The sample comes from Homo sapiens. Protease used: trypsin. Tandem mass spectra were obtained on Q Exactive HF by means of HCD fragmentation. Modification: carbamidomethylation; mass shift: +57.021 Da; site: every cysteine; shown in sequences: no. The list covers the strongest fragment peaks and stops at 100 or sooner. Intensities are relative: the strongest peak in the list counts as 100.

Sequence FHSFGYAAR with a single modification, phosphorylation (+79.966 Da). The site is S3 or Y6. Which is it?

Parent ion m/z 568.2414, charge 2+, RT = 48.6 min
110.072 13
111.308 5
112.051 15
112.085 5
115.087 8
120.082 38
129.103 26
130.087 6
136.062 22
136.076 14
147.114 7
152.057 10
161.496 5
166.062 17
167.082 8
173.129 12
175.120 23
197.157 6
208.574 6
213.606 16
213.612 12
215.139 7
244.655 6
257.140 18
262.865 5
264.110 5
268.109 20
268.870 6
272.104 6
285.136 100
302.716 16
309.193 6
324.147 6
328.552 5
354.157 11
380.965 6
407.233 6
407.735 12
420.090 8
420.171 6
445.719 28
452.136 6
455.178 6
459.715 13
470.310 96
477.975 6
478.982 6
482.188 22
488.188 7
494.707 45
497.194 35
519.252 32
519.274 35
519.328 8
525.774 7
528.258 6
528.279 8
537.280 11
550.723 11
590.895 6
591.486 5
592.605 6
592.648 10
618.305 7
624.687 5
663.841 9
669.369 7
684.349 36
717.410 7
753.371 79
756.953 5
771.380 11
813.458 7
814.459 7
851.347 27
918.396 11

Position of the modification: S3. Written out: FHS(ph)FGYAAR. The assignment to S3 agrees with b3 at 452.136, y5 at 537.280 and y6 at 684.349, while the assignment to Y6 does not.

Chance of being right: 99%
Peak identities: y1 (175.120); y5 (537.280); y6 (684.349); y7 (851.347); y8++ (494.707); b2 (285.136); b3 (452.136); y7-H3PO4 (753.371); y8-H3PO4++ (445.719); b3-H3PO4 (354.157); a2 (257.140); parent-H3PO4++ (519.252); H immonium (110.072); F immonium (120.082); Y immonium (136.076)